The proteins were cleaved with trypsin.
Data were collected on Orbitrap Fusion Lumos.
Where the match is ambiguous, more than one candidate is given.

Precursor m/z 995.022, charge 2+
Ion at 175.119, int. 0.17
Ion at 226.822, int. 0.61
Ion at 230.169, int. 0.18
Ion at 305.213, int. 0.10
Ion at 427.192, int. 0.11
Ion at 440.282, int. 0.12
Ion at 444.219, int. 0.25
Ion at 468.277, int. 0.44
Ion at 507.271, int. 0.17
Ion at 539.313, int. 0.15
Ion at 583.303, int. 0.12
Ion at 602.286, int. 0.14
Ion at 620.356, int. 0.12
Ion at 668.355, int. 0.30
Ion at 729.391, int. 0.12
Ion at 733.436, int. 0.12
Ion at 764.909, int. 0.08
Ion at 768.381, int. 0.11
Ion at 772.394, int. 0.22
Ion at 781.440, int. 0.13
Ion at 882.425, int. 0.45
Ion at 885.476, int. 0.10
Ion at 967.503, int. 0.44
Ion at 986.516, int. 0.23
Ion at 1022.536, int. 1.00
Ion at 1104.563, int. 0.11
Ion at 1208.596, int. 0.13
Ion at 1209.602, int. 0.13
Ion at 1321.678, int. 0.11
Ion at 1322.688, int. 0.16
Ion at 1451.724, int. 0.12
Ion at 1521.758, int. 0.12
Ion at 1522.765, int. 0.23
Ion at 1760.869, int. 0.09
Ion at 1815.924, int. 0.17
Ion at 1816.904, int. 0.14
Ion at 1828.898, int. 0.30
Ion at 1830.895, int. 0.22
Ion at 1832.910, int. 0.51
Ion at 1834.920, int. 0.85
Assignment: [TMTpro]-YAEIADHLGLSAPGDR (confident, 99%)
Mods: a TMTpro tag on the N-terminus
Matched intensity: 50%
Bond coverage: 10 of 15
Precursor neutral mass: 1988.029 Da
Stretches of unproven order: A5-D6, G9-L10, S11-A12, P13-D15
Marked peaks:
Ion at 175.119, int. 0.17 (y(1))
Ion at 226.822, int. 0.61 (?)
Ion at 230.169, int. 0.18 (?)
Ion at 305.213, int. 0.10 (tag ion)
Ion at 427.192, int. 0.11 (y(4)-NH3)
Ion at 440.282, int. 0.12 (a(1))
Ion at 444.219, int. 0.25 (y(4))
Ion at 468.277, int. 0.44 (b(1))
Ion at 507.271, int. 0.17 (?)
Ion at 539.313, int. 0.15 (b(2))
Ion at 583.303, int. 0.12 (?)
Ion at 602.286, int. 0.14 (y(6))
Ion at 620.356, int. 0.12 (?)
Ion at 668.355, int. 0.30 (b(3))
Ion at 729.391, int. 0.12 (?)
Ion at 733.436, int. 0.12 (?)
Ion at 764.909, int. 0.08 (?)
Ion at 768.381, int. 0.11 (?)
Ion at 772.394, int. 0.22 (y(8))
Ion at 781.440, int. 0.13 (b(4))
Ion at 882.425, int. 0.45 (?)
Ion at 885.476, int. 0.10 (y(9))
Ion at 967.503, int. 0.44 (b(6))
Ion at 986.516, int. 0.23 (?)
Ion at 1022.536, int. 1.00 (y(10))
Ion at 1104.563, int. 0.11 (b(7))
Ion at 1208.596, int. 0.13 (y(12))
Ion at 1209.602, int. 0.13 (y(12) isotope)
Ion at 1321.678, int. 0.11 (y(13))
Ion at 1322.688, int. 0.16 (y(13) isotope)
Ion at 1451.724, int. 0.12 (?)
Ion at 1521.758, int. 0.12 (y(15))
Ion at 1522.765, int. 0.23 (y(15) isotope)
Ion at 1760.869, int. 0.09 (?)
Ion at 1815.924, int. 0.17 (?)
Ion at 1816.904, int. 0.14 (?)
Ion at 1828.898, int. 0.30 (?)
Ion at 1830.895, int. 0.22 (?)
Ion at 1832.910, int. 0.51 (?)
Ion at 1834.920, int. 0.85 (?)